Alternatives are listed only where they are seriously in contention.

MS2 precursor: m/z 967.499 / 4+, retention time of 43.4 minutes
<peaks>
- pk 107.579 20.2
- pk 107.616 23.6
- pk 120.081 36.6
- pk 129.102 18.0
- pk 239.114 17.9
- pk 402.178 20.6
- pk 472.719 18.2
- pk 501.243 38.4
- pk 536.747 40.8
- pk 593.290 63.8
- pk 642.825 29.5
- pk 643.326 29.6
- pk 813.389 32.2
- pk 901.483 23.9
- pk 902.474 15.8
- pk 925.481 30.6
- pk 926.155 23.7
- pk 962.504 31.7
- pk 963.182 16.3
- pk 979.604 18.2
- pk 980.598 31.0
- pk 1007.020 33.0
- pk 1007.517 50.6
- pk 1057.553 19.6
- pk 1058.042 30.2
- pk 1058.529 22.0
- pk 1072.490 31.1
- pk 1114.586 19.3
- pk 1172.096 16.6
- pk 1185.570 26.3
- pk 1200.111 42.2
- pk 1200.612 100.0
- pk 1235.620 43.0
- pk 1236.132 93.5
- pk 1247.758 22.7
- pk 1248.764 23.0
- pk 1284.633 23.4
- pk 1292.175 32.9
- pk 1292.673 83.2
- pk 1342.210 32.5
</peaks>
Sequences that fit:
#1 THYVPSQMQLVIAGDITPEQGKAWVEKYFGSMKK | good
Formula: C176H272N44O50S2; Calculated monoisotopic mass: 3865.9535 Da; Intensity explained: 70%; Bond coverage: 12 of 33; Precursor neutral mass: 3865.967 Da; Order taken from the database: T1-H2, P5-Q7, G14-I16, P18-K34
Fragment ions:
- 120.081: immonium F
- 129.102: y1-H2O
- 239.114: b2
- 402.178: b3
- 472.719: b8^2+
- 501.243: b4
- 536.747: b9^2+
- 593.290: b10^2+
- 642.825: b11^2+
- 643.326: b11^2+ M+1
- 813.389: b7
- 1007.020: y17^2+
- 1007.517: y17^2+ M+1
- 1057.553: y18^2+
- 1072.490: b9
- 1185.570: b10
- 1200.111: y21^2+
- 1200.612: y21^2+ M+1
- 1235.620: y22^2+
- 1236.132: y22^2+ M+1
- 1284.633: b11
- 1292.175: y23^2+
- 1292.673: y23^2+ M+1

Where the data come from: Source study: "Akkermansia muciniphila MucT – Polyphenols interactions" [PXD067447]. This sample is of Akkermansia muciniphila ATCC BAA-835 origin. Sample details: strain: MucT (ATCC BAA-835); material: cells; medium: basal medium; treatment: vehicle control; time: 21 h. The digest was prepared with trypsin. Setup: Orbitrap Exploris 480, HCD.